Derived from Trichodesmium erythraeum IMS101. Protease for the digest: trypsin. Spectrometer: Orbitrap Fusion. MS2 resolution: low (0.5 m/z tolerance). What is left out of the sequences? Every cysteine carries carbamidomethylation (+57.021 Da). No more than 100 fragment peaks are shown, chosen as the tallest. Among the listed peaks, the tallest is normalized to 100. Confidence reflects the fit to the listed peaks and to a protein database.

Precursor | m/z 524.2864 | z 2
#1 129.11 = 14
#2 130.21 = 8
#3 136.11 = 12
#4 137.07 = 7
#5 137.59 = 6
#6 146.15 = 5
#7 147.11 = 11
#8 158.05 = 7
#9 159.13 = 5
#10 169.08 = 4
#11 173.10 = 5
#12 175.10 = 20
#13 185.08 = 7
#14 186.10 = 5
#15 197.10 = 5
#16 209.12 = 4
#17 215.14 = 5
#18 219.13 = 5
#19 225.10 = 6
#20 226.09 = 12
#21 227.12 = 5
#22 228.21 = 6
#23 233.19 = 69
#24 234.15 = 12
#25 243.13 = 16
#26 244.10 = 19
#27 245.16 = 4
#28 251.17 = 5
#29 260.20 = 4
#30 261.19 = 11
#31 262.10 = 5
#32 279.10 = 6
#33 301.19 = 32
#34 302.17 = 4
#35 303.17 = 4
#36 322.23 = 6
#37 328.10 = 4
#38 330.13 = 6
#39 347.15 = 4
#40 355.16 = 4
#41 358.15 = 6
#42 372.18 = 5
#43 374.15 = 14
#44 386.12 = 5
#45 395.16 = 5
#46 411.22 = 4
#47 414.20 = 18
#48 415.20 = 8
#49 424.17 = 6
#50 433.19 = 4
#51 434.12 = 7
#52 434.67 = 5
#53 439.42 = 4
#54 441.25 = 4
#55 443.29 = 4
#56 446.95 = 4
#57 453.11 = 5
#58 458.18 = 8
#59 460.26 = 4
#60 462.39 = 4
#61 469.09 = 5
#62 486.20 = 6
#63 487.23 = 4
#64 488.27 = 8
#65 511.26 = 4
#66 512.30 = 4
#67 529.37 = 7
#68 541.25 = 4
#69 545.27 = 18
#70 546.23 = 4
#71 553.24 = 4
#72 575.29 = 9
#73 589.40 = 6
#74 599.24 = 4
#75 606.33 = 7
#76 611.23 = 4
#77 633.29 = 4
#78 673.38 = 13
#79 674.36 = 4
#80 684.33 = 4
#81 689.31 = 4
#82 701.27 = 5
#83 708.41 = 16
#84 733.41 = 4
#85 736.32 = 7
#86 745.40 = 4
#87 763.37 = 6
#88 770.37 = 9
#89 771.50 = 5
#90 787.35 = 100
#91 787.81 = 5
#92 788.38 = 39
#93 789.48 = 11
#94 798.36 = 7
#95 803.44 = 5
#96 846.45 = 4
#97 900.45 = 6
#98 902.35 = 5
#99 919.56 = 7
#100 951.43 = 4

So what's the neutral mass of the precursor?
It is 1046.558 Da, since (m/z − 1.00728) × 2 gives that value.

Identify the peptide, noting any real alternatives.
FINQMLGPK (confidence 0.99)

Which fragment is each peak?
147.11 [y1]; 244.10 [y2]; 301.19 [y3]; 414.20 [y4]; 545.27 [y5]; 673.38 [y6]; 787.35 [y7]; 900.45 [y8]; 261.19 [b2]; 129.11 [y1-H2O]; 226.09 [y2-H2O]; 770.37 [y7-NH3]; 243.13 [b2-H2O]; 358.15 [b3-NH3]; 486.20 [b4-NH3]; 233.19 [a2]; 347.15 [a3]; 546.23 [y5 isotope]; 674.36 [y6 isotope]; 771.50 [y7-NH3 isotope]

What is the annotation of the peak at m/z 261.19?
The ion b2 gives the peak at m/z 261.19; it corresponds to the first 2 residues (FI), charge 1+.

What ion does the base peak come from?
What appears at m/z 787.35 is y7, namely the last 7 residues (NQMLGPK), charge 1+.